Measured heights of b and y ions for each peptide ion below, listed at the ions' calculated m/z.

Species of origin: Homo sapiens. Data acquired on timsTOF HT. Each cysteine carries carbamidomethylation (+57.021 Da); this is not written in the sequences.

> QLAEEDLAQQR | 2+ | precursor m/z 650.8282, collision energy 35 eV
442.230 502 b(4)
502.273 539 y(4)
615.357 141 y(5)
730.384 999 y(6)
859.427 527 y(7)
988.469 374 y(8)
1059.506 245 y(9)

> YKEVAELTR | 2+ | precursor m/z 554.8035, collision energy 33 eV
421.208 799 b(3)
518.293 721 y(4)
589.330 625 y(5)
591.314 921 b(5)
688.399 851 y(6)
817.441 999 y(7)
945.536 678 y(8)

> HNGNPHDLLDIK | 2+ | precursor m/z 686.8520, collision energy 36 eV
260.197 900 y(2)
375.224 439 y(3)
423.173 999 b(4)
601.392 946 y(5)
772.312 636 b(7)
950.531 568 y(8)
1113.507 295 b(10)
1121.595 726 y(10)
1226.591 280 b(11)
1235.638 401 y(11)